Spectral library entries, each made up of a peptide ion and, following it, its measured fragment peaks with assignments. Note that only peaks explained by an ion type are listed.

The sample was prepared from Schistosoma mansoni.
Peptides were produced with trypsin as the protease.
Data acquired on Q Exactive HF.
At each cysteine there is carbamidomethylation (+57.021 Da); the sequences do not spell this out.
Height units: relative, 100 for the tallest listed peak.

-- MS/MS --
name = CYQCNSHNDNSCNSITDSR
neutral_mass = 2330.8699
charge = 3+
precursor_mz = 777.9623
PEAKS
175.118 <9%> y1
217.082 <4%> internal TD
262.151 <94%> y2
296.106 <100%> a2
324.100 <12%> b2
377.178 <8%> y3
452.158 <9%> b3
478.227 <33%> y4
591.309 <9%> y5
678.342 <25%> y6
792.384 <37%> y7
952.413 <24%> y8
1039.454 <17%> y9
Reliability: very strong, 99%